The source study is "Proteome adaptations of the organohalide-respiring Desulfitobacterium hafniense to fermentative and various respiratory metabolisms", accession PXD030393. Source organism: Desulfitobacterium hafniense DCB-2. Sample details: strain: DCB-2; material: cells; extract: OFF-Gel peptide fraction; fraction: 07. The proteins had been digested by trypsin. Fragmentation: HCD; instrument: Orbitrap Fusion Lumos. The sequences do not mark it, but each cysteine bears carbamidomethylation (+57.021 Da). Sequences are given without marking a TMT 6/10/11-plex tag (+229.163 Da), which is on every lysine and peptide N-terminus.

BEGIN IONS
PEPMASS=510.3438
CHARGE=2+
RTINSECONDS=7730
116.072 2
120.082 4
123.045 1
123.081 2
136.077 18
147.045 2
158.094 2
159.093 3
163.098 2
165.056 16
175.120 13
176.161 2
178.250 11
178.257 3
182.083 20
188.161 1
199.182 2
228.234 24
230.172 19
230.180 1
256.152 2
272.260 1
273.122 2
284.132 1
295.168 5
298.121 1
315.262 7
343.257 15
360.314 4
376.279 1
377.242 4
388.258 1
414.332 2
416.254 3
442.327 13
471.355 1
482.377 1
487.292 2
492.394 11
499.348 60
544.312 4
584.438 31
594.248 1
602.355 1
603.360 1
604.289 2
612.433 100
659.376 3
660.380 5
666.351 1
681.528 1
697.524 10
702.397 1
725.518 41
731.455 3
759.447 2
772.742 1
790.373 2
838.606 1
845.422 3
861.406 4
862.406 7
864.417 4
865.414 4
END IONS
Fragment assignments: 182.083 y1 +Y | 295.168 y2 +L | 343.257 b1 +L | 442.327 b2 +V | 499.348 b3 +G | 612.433 b4 +L | 725.518 b5 +L | 838.606 b6 +L | 315.262 a1 | 414.332 a2 | 471.355 a3 | 584.438 a4 | 697.524 a5 | 136.077 immonium Y | 230.172 intact tag
Putative peptide: LVGLLLY, about even; alternatively IVGLLLY, about even
I/L variants: identical fragment masses.
Observed mass: 1018.673 Da